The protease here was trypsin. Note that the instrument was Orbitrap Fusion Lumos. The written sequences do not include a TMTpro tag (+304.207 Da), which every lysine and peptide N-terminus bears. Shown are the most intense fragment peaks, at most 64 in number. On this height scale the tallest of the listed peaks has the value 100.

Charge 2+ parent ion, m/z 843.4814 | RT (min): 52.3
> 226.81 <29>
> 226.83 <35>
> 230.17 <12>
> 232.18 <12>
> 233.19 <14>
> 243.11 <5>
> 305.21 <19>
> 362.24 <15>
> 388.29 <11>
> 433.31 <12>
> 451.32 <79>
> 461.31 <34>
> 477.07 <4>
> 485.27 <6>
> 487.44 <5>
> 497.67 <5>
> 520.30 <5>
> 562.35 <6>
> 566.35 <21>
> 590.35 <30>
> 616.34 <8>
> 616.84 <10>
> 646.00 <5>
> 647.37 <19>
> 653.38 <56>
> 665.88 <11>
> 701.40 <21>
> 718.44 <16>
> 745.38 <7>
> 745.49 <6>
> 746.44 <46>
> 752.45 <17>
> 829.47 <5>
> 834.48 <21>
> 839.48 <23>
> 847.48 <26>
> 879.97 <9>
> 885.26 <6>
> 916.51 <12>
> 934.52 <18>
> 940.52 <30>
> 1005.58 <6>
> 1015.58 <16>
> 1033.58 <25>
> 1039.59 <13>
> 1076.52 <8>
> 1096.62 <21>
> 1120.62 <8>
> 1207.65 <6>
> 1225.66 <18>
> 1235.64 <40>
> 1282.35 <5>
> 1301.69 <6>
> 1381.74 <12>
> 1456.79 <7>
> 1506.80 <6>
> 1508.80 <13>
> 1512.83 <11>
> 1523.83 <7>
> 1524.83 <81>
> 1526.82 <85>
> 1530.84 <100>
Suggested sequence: GVEGVTSVSDK (high)
Theoretical neutral mass: 1684.9493 Da | Precursor error: -0.6 ppm | Intensity explained: 54% | Bond coverage: 10 of 10 | Neutral mass: 1684.948 Da | Order not fixed by the main ion series: none
Annotated peaks: y1 (451.32), y2 (566.35), y3 (653.38), y4 (752.45), y5 (839.48), y6 (940.52), y7 (1039.59), y7++ (520.30), y8 (1096.62), y9 (1225.66), b1 (362.24), b2 (461.31), b3 (590.35), b4 (647.37), b5 (746.44), b6 (847.48), b7 (934.52), b8 (1033.58), b9 (1120.62), b10 (1235.64), y9-H2O (1207.65), b6-H2O (829.47), b7-H2O (916.51), b8-H2O (1015.58), a2 (433.31), a3 (562.35), a5 (718.44), a8 (1005.58), p-H2O++ (834.48), tag ion (305.21)